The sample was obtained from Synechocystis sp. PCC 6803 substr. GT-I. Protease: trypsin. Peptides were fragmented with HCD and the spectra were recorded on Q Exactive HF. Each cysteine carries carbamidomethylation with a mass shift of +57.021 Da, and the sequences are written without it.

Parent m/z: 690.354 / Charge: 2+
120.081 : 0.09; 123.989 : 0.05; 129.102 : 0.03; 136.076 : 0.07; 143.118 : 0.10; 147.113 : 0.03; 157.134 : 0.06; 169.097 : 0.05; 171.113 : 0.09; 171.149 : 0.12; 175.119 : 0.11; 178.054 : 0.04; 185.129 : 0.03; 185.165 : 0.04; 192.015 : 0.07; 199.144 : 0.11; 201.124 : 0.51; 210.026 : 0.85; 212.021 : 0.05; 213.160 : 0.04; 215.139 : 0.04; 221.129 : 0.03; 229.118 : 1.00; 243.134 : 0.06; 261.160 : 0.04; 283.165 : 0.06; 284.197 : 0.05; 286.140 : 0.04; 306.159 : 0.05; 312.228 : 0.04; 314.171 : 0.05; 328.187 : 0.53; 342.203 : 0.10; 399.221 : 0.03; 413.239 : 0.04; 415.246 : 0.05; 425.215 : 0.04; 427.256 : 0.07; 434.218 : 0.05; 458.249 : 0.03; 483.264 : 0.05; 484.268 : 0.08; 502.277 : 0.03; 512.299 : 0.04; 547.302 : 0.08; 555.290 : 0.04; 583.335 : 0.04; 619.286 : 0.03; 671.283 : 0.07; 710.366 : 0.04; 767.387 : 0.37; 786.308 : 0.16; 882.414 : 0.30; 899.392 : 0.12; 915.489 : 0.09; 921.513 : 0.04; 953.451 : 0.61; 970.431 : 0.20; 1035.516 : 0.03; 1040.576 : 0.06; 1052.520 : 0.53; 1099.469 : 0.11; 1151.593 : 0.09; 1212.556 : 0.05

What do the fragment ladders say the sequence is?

The precursor has m/z 690.354 and charge 2+, which gives a neutral mass of 1378.693 Da.

Beginning at water plus a proton (19.018), read the y ions from the C-terminus:
y1 175.119: +156.101 = R
y2 306.159: +131.040 = M
y3 434.218: +128.059 = Q
y4 547.302: +113.084 = L/I
y5 710.366: +163.064 = Y
y6 767.387: +57.021 = G
y7 882.414: +115.027 = D
y8 953.451: +71.037 = A
y9 1052.520: +99.069 = V
y10 1151.593: +99.073 = V
From the last y ion up to MH+: 228.11 = a gap consistent with D + L/I, or E + V, or M + P

Stepping through the b ions from the N-terminus, beginning from a proton (1.007):
b2 229.118: +228.111 = a gap consistent with D + L/I, or E + V, or M + P
b3 328.187: +99.069 = V
b4 427.256: +99.069 = V

That gives <gap 228.111>VVADGYLQMR; these steps do not settle the rest. L = Leu or Ile.

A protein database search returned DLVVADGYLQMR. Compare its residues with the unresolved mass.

228.111: DL, 228.111 by calculation
Whole peptide: calculated 1378.691 Da, measured 1378.693.

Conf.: very strong, 99%
Peak labels: 136.08 imm Y; 143.12 int(VA-CO); 171.11 int(VA); 171.15 int(VV-CO); 175.12 y1; 185.17 int(LV-CO); 199.14 int(VV); 201.12 a2; 213.16 int(LV); 229.12 b2; 286.14 int(VAD); 306.16 y2; 312.23 int(LVV); 328.19 b3; 427.26 b4; 434.22 y3; 547.30 y4; 710.37 y5; 767.39 y6; 882.41 y7; 953.45 y8; 1052.52 y9; 1151.59 y10